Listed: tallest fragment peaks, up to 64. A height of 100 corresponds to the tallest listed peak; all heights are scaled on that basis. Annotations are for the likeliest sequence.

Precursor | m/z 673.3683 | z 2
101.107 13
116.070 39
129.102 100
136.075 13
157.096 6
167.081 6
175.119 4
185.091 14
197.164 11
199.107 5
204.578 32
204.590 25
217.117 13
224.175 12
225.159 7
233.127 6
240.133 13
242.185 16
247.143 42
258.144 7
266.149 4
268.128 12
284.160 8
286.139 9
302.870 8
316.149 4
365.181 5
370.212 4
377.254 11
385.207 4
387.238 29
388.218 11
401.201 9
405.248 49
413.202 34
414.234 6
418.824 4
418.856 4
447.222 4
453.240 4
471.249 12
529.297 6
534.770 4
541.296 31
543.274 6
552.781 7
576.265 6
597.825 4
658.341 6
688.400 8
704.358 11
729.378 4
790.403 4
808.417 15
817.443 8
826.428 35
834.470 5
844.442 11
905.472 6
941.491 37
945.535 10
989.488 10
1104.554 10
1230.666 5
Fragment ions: 101.107: a1; 116.070: y1; 136.075: imm Y; 157.096: int. PS-28; 167.081: int. PS-18; 185.091: int. PS; 199.107: y2-18; 217.117: y2; 224.175: b2-18; 225.159: b2-17; 240.133: int. EK-18; 242.185: b2; 258.144: int. EK; 266.149: int. PSV-18; 284.160: int. PSV; 286.139: y3-18; 316.149: int. SVE; 377.254: a3; 387.238: b3-18; 388.218: b3-17; 401.201: y4; 405.248: b3; 413.202: int. PSVE; 414.234: int. KPST; 447.222: int. YPSV; 471.249: y9^2; 529.297: y5; 541.296: int. PSVEK; 552.781: y10^2; 658.341: y6; 688.400: b6; 817.443: b7; 826.428: y8-18; 844.442: y8; 941.491: y9; 945.535: b8; 1104.554: y10; 1230.666: b11
First choice: KLYPSVEKPSTP
Reliability: 0.99
Not ruled out: none
Precursor mass error: -5.1 ppm | Matched intensity: 61% | Bond coverage: 8 of 11 | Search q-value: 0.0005 | Source protein: Mitochondrial fission process protein 1 (Mtfp1, Q9CRB8) | Protein positions: 155-166 | Order not shown by the fragments: K1-L2, S5-V6, P9-S10

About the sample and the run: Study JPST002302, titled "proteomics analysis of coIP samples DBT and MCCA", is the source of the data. Sample origin: Mus musculus. Proteolysis was carried out with trypsin. Fragmentation was carried out by HCD, with Q Exactive as the instrument.